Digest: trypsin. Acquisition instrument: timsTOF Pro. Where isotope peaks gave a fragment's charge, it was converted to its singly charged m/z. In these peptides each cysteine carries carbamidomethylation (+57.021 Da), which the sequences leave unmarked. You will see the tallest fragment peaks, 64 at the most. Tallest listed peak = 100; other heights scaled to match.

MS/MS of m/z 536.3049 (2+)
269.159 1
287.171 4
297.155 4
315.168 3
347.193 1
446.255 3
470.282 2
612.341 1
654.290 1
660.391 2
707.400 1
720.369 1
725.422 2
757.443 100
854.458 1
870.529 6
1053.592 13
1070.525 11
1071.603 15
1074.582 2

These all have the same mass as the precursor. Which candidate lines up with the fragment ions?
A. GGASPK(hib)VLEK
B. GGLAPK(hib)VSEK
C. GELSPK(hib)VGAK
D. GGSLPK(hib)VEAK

Choose D, GGSLPK(hib)VEAK.

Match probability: 0.85
Explained peaks: y6 at 757.443; parent at 1071.603; y7 at 870.529; a4 at 287.171; b4-H2O at 297.155; b4 at 315.168; y4 at 446.255; y5 at 660.391; b7 at 725.422; y8-H2O++ at 470.282; b8 at 854.458; b7-H2O at 707.400; y3 at 347.193